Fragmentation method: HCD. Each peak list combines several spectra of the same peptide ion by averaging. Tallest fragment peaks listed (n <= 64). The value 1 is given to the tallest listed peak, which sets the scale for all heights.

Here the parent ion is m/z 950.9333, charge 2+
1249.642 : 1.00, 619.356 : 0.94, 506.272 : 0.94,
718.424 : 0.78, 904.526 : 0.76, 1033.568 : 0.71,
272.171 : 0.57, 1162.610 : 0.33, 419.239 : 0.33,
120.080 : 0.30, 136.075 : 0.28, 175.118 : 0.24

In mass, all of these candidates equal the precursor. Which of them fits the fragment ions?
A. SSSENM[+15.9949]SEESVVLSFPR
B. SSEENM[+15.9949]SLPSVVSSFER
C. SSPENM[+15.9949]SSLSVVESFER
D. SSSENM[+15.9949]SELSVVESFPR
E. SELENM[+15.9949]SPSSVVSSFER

SSSENM[+15.9949]SEESVVLSFPR (A). Compare the matched b and y ions: 10 for A, 1 for B, 1 for C, 7 for D and 1 for E.

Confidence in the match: 0.99
Peak labels: 120.080 Imm-F; 175.118 y1; 272.171 y2; 419.239 y3; 506.272 y4; 619.356 y5; 718.424 y6; 904.526 y8; 1033.568 y9; 1162.610 y10; 1249.642 y11